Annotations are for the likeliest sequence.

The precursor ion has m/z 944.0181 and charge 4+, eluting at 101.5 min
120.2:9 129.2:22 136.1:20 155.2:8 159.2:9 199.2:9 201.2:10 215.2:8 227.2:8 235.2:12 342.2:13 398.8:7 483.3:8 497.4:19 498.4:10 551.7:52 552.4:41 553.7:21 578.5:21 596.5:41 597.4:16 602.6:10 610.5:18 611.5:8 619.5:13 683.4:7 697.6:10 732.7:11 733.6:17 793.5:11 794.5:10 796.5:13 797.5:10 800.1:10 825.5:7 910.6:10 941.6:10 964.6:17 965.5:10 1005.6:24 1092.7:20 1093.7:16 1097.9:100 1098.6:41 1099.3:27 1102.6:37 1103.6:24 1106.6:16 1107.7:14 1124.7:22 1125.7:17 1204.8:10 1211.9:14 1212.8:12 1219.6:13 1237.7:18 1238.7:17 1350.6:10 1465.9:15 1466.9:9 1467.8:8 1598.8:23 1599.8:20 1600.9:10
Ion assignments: 129.2 is y1-H2O | 136.1 is Imm-Y | 235.2 is a2 | 342.2 is b6(2+) | 398.8 is b7(2+) | 551.7 is y9(2+) | 619.5 is b11(2+) | 683.4 is b6 | 732.7 is y20(3+) | 733.6 is b13(2+) | 793.5 is y6 | 796.5 is b7 | 910.6 is b8 | 964.6 is y17(2+) | 1005.6 is y8 | 1097.9 is y20(2+) | 1102.6 is y9 | 1103.6 is y9 isotope | 1106.6 is b10-H2O | 1124.7 is b10 | 1125.7 is b10 isotope | 1237.7 is b11 | 1238.7 is b11 isotope | 1465.9 is b13 | 1466.9 is b13 isotope | 1599.8 is y14 | 1600.9 is y14 isotope
Leading candidate: VYSPHVLNLTLIDLPGITKVPVGDQ[+0.9840]PPDIEYQIK
How sure: 35%
Could also be: VYSPHVLNLTLIDLPGITKVPVGDQPPDIEYQIK as its M+1 isotope (35%)

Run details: The sample was taken from Homo sapiens. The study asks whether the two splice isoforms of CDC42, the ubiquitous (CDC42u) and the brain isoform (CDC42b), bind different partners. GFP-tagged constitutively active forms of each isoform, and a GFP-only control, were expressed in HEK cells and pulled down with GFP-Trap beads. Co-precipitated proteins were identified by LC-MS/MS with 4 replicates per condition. Sample details: strain: HEK; material: cell lysate; extract: GFP-Trap immunoprecipitation, on-bead trypsin/LysC digest; time: 2 days after transfection. Cleavage enzyme: trypsin. Spectra were recorded on Orbitrap Fusion using HCD fragmentation. The fragment scans are low resolution (about ±0.5 m/z).